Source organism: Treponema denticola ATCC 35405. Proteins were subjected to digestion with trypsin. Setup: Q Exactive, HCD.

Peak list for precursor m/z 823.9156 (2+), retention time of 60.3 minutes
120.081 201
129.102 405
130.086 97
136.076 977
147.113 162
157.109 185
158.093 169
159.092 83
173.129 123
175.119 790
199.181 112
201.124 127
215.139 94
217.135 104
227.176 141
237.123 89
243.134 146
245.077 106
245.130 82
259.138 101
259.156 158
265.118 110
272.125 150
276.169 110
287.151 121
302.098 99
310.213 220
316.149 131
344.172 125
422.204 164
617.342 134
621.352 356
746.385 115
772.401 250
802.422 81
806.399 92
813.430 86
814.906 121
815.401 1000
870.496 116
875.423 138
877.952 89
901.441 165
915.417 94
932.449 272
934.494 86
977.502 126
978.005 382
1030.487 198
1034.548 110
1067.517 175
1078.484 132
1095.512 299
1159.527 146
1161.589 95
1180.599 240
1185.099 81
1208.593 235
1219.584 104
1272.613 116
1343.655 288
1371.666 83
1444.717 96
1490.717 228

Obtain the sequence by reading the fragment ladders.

For precursor m/z 823.9156 and charge 2+: neutral mass 1645.817 Da.

Reading the y ions from the C-terminus, with water plus a proton (19.018) as the start:
y1 175.119: +156.101 = R
y2 276.169: +101.050 = T
y ion 772.401: +496.232 = residues not identified by this step
y ion 901.441: +129.040 = E
y ion 1030.487: +129.046 = E
y ion 1159.527: +129.040 = E
y ion 1272.613: +113.086 = L/I
y ion 1343.655: +71.042 = A
y ion 1490.717: +147.062 = F
The last y ion falls 156.11 short of MH+, which corresponds to R

Reading the b ions from the N-terminus, with a proton (1.007) as the start:
b ion 617.342: +616.335 = residues not identified by this step
b ion 746.385: +129.043 = E
b ion 875.423: +129.038 = E
b ion 932.449: +57.026 = G
b ion 1095.512: +163.063 = Y
b ion 1208.593: +113.081 = L/I
b ion 1371.666: +163.073 = Y
MH+ - H2O - last b ion: 257.15 = possibly E + K, or R + T (order not shown)

It matches RFALEEEGYIYTR, which is 1645.810 Da by calculation. The masses do not tell L from I, so that choice is not read from the ladders.

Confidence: near certain
Peak identities: 175.119 is y1 +R | 276.169 is y2 +T | 772.401 is y6 | 901.441 is y7 +E | 1030.487 is y8 +E | 1159.527 is y9 +E | 1272.613 is y10 +L | 1343.655 is y11 +A | 1490.717 is y12 +F | 617.342 is b5 | 746.385 is b6 +E | 875.423 is b7 +E | 932.449 is b8 +G | 1095.512 is b9 +Y | 1208.593 is b10 +I | 1371.666 is b11 +Y | 157.109 is y1-H2O | 158.093 is y1-NH3 | 259.138 is y2-NH3 | 422.204 is y3-NH3 | 287.151 is b2-NH3 | 915.417 is b8-NH3 | 1078.484 is b9-NH3 | 1067.517 is a9 | 1180.599 is a10 | 814.906 is prec-H2O²⁺ | 815.401 is prec-NH3²⁺ | 215.139 is internal LE-CO | 237.123 is internal YT-CO | 243.134 is internal LE | 265.118 is internal YT | 120.081 is F immonium | 136.076 is Y immonium